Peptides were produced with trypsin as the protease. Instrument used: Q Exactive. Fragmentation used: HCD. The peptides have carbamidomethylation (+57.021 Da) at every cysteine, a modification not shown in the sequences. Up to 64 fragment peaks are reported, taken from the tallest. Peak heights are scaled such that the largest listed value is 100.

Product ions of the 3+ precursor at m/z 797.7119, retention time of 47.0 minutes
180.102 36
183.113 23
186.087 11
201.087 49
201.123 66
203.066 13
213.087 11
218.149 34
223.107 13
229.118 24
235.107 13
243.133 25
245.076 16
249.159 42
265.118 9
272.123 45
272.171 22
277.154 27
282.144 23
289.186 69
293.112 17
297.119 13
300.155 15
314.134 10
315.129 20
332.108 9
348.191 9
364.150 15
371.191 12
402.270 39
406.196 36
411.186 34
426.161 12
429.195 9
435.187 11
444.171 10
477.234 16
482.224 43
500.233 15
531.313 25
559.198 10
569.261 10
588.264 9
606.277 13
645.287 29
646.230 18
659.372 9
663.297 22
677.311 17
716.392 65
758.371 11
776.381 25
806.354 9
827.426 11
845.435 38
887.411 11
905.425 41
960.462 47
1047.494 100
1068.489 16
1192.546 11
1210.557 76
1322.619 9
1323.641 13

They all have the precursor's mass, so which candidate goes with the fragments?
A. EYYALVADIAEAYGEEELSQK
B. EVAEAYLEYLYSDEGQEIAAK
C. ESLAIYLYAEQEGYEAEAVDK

B, i.e. EVAEAYLEYLYSDEGQEIAAK. Matched ions (b and y): 2 for A, 19 for B and 0 for C.

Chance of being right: 99%
Explained peaks:
186.087  int. GQ
201.087  int. AE
201.123  a2
203.066  int. SD
218.149  y2
229.118  b2
235.107  int. AY
243.133  int. LE
245.076  int. DE
249.159  int. YL-CO
265.118  int. EY-CO
272.123  int. AEA
277.154  int. YL
282.144  b3-H2O
289.186  y3
293.112  int. EY
297.119  int. EGQ-H2O
300.155  b3
315.129  int. EGQ
332.108  int. SDE
348.191  int. AYL
364.150  int. EAY
371.191  int. QEI
402.270  y4
406.196  int. YLE
411.186  b4-H2O
429.195  b4
435.187  int. AEAY
444.171  int. EGQE
477.234  int. EAYL
482.224  b5-H2O
500.233  b5
531.313  y5
569.261  int. YLEY
645.287  b6-H2O
659.372  y6
663.297  b6
716.392  y7
758.371  b7-H2O
776.381  b7
827.426  y8-H2O
845.435  y8
887.411  b8-H2O
905.425  b8
960.462  y9
1047.494  y10
1068.489  b9
1192.546  y11-H2O
1210.557  y11
1323.641  y12